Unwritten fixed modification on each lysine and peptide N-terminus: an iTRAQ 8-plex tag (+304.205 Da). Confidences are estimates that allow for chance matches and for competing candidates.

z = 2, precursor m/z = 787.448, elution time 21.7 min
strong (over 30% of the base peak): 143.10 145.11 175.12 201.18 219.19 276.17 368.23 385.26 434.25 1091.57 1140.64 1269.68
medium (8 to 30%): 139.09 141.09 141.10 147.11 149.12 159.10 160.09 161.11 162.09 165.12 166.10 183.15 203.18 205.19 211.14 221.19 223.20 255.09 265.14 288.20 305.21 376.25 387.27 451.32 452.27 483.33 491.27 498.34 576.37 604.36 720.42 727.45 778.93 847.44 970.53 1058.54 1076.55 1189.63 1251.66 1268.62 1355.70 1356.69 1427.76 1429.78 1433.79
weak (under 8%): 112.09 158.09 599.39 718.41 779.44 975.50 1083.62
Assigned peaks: y1 175.12 | y2 288.20 | y3 385.26 | y4 498.34 | y5 599.39 | y6 727.45 | y8 970.53 | y9 1083.62 | y10 1140.64 | b1 434.25 | b2 491.27 | b3 604.36 | b4 718.41 | b5 847.44 | b6 975.50 | b7 1076.55 | b8 1189.63 | y1-NH3 158.09 | y3-NH3 368.23 | b7-H2O 1058.54 | b9-NH3 1269.68 | a3 576.37 | precursor-NH3(2+) 778.93 | Imm-R-NH3 112.09 | intact tag 305.21
Sequence: EGINEQTIPLR [99%]
Elemental formula: C61[13C]7H116N19[15N]O22
Intensity explained: 40%
Backbone bonds with an ion: 10 of 10
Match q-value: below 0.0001
Source protein: Proteasome subunit beta (A0A3Q1FRC7)

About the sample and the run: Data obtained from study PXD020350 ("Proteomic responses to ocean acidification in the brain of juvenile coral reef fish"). This sample is of Acanthochromis polyacanthus origin. Whole brain proteins from AllPrep flow-through, acetone precipitated, urea lysis, trypsin digestion, Sep-Pak desalting, iTRAQ 8-plex labelling of pooled samples, SCX fractionation into 15 fractions, nanoLC-MS/MS on Q Exactive HF, positive mode, top-10 HCD, three technical replicates. The sample: material: whole brain; time: juvenile, 5 weeks old; extract: protein, tryptic peptides, SCX fractionated; mixed channels: control and elevated CO2 (short-term, long-term, inter-generational) for sensitive and tolerant parental phenotypes. The protein sample was treated with trypsin for digestion. MS/MS acquired on Q Exactive HF.